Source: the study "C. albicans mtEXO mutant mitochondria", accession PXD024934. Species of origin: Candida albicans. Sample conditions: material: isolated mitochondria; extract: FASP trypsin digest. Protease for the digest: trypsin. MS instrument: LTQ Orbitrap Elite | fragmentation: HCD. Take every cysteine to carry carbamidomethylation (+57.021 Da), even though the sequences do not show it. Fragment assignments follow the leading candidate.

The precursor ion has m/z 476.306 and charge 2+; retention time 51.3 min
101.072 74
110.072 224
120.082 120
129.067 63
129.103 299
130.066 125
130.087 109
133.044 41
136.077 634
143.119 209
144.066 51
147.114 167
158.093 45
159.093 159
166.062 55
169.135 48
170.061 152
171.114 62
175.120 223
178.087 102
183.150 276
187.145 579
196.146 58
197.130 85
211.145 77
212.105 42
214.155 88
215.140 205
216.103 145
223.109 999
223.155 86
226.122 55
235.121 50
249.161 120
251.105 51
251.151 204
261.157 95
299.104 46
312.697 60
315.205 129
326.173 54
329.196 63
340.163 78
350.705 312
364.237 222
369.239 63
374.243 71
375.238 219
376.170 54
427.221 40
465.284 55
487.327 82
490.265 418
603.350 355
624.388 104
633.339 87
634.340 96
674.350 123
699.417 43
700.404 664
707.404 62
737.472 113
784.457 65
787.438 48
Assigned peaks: 110.072 [H immonium], 129.103 [y1-H2O], 130.087 [y1-NH3], 147.114 [y1], 187.145 [a2], 197.130 [b2-H2O], 215.140 [b2], 261.157 [y2], 312.697 [y5^2], 364.237 [internal IIH], 369.239 [y6^2], 374.243 [y3], 465.284 [b4], 487.327 [y4], 624.388 [y5], 737.472 [y6]
Leading candidate: TIIHLINK (prob. 0.99)
Formula: C44H78N12O11; Theoretical neutral mass: 950.5913 Da; Cleavages seen: 6 of 7; Source protein: Alpha-1,4 glucan phosphorylase (GPH1, A0A1D8PQQ3); Protein positions: 679-686; Neutral mass: 950.597 Da